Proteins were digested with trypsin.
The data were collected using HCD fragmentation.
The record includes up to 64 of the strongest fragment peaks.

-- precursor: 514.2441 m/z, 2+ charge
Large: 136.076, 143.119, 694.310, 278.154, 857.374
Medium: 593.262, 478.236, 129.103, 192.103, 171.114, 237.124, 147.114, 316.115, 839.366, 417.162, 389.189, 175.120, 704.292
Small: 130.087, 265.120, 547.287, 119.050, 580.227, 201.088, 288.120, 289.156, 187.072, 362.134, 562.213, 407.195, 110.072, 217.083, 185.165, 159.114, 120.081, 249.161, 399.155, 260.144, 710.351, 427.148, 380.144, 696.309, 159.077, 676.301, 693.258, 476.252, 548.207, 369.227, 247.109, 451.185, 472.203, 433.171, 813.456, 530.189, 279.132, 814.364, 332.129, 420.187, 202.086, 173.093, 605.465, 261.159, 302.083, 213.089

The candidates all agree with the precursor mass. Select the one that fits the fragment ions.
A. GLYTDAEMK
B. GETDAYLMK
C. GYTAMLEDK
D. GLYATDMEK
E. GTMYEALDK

A, which is GLYTDAEMK.

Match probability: 0.99
Peak labels:
147.114: y1
278.154: y2
407.195: y3
478.236: y4
593.262: y5
694.310: y6
857.374: y7
171.114: b2
129.103: y1-H2O
130.087: y1-NH3
260.144: y2-H2O
389.189: y3-H2O
676.301: y6-H2O
839.366: y7-H2O
420.187: y7-H2O++
143.119: a2
159.077: int(DA-CO)
173.093: int(AE-CO)
187.072: int(DA)
201.088: int(AE)
217.083: int(TD)
237.124: int(YT-CO)
247.109: int(YT-H2O)
265.120: int(YT)
288.120: int(TDA)
316.115: int(DAE)
332.129: int(AEM)
362.134: int(YTD-H2O)
380.144: int(YTD)
417.162: int(TDAE)
451.185: int(YTDA)
136.076: immonium Y